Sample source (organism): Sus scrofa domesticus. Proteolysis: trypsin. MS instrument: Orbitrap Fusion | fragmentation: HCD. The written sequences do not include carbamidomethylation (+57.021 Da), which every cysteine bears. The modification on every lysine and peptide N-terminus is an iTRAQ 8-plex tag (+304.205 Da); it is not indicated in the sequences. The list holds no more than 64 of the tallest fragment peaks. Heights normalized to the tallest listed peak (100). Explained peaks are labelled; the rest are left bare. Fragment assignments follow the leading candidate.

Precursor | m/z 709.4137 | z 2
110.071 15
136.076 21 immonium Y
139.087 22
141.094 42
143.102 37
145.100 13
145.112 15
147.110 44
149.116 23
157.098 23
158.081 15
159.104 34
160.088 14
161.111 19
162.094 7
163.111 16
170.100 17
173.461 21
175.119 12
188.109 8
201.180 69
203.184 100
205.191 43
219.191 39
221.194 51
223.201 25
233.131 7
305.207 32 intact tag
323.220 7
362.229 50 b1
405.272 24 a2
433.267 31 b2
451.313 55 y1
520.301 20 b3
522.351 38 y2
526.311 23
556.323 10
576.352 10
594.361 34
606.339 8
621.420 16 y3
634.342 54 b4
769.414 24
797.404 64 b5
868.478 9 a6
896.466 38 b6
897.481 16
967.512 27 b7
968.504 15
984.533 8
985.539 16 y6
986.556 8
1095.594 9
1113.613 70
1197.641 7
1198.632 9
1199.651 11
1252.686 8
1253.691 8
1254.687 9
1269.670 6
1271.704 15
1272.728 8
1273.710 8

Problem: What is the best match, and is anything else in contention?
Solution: GASNYVAK, very high